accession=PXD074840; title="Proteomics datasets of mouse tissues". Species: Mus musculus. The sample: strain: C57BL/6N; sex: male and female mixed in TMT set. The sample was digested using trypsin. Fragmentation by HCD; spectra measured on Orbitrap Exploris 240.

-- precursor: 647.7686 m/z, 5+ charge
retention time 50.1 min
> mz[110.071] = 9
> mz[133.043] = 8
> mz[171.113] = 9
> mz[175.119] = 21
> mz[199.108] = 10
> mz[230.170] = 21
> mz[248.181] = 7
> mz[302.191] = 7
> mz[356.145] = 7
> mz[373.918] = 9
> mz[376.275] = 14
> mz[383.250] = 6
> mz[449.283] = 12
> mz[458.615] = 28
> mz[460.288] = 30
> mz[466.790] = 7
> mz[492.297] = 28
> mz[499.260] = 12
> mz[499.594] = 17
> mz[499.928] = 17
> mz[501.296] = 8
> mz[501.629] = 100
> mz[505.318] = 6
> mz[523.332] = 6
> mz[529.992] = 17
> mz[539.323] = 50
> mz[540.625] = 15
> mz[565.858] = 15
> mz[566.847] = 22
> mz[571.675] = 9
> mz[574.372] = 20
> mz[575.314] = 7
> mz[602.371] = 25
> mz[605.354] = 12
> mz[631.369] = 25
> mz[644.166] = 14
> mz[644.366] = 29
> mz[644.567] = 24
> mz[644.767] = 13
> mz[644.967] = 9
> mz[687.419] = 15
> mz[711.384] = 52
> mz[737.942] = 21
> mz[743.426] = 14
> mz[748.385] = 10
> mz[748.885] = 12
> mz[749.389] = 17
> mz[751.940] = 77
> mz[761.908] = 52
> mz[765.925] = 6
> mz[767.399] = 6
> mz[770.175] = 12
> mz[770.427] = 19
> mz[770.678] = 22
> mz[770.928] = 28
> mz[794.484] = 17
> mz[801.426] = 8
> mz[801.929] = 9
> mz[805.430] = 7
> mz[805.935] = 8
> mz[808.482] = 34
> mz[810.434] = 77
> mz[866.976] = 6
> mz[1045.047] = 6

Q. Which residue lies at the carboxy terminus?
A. Arginine, symbol R.

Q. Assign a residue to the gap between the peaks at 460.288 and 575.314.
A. With a residue mass of 115.027, aspartate (D) matches the gap of 115.026.

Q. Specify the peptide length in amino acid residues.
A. It contains 22 residues.

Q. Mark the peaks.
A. 175.12 -> y1; 460.29 -> y4; 575.31 -> y5; 466.79 -> y6 2+; 523.33 -> y7 2+; 566.85 -> y8 2+; 631.37 -> y9 2+; 711.38 -> y10 2+; 761.91 -> y11 2+; 810.43 -> y12 2+; 540.63 -> y12 3+; 866.98 -> y13 2+; 574.37 -> b6 2+; 383.25 -> b6 3+; 687.42 -> b8 2+; 458.62 -> b8 3+; 751.94 -> b9 2+; 501.63 -> b9 3+; 808.48 -> b10 2+; 539.32 -> b10 3+; 571.68 -> b11 3+; 605.35 -> b12 3+; 801.43 -> y12-H2O 2+; 801.93 -> y12-NH3 2+; 565.86 -> b6-NH3 2+; 743.43 -> b9-NH3 2+; 644.17 -> precursor-H2O 5+; 644.37 -> precursor-NH3 5+; 171.11 -> GL internal; 199.11 -> PT internal; 356.15 -> PEE internal; 133.04 -> immonium C(cam); 230.17 -> cleaved tag; 644.57 -> precursor-NH3 5+ iso1; 644.77 -> precursor-NH3 5+ iso2; 644.97 -> precursor-NH3 5+ iso3

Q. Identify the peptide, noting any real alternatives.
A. [TMT6plex]-RYAGLK[TMT6plex]PEELPTC[Carbamidomethyl]ESLK[TMT6plex]DTIAR
Assignment confidence: high

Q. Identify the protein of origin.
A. Phosphoglycerate mutase 2 (Pgam2, O70250), residues 141 to 162.

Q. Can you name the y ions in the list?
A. y1, y4, y5, y6, y7, y8, y9, y10, y11, y12 and y13.